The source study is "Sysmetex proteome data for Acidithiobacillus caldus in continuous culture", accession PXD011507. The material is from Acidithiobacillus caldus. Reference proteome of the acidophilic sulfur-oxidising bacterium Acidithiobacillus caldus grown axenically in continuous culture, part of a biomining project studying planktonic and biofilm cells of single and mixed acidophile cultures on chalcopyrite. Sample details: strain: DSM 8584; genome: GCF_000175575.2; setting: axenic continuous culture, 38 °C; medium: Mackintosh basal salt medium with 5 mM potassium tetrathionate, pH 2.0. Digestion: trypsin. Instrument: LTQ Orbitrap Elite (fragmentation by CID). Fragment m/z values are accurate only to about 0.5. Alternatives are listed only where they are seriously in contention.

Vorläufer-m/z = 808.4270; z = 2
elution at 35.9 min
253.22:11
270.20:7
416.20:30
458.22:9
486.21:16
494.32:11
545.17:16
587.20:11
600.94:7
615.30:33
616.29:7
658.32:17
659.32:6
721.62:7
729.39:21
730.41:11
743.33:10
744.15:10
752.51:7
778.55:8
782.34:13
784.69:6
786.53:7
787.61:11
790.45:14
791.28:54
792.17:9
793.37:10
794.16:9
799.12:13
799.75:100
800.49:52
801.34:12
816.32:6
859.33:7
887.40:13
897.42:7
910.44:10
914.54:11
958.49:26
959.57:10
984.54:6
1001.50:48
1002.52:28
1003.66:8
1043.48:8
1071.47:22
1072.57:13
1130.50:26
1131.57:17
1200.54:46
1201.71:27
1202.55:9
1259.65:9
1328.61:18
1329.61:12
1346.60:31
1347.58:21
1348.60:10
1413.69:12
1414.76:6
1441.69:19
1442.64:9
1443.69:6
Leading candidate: LRSEESNAALEQIR, 0.99
Modified residues: none
Molecular formula: C66H114N22O25
Monoisotopic mass: 1614.8325 Da
Mass error: +4.3 ppm
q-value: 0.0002
Neutral mass: 1614.839 Da
Marked peaks:
* 416.20 = y3
* 545.17 = y4
* 658.32 = y5
* 729.39 = y6
* 800.49 = y7
* 914.54 = y8
* 1001.50 = y9
* 1130.50 = y10
* 1259.65 = y11
* 1346.60 = y12
* 486.21 = b4
* 615.30 = b5
* 816.32 = b7
* 887.40 = b8
* 958.49 = b9
* 1071.47 = b10
* 1200.54 = b11
* 600.94 = b11++
* 1328.61 = b12
* 1441.69 = b13
* 897.42 = y8-NH3
* 984.54 = y9-NH3
* 253.22 = b2-NH3
* 458.22 = a4
* 587.20 = a5
* 859.33 = a8
* 1043.48 = a10
* 1413.69 = a13
* 799.75 = precursor-H2O++
* 616.29 = b5 isotope
* 659.32 = y5 isotope
* 730.41 = y6 isotope
* 801.34 = y7 isotope
* 959.57 = b9 isotope
* 1002.52 = y9 isotope
* 1072.57 = b10 isotope
* 1131.57 = y10 isotope
* 1201.71 = b11 isotope
* 1347.58 = y12 isotope
* 1442.64 = b13 isotope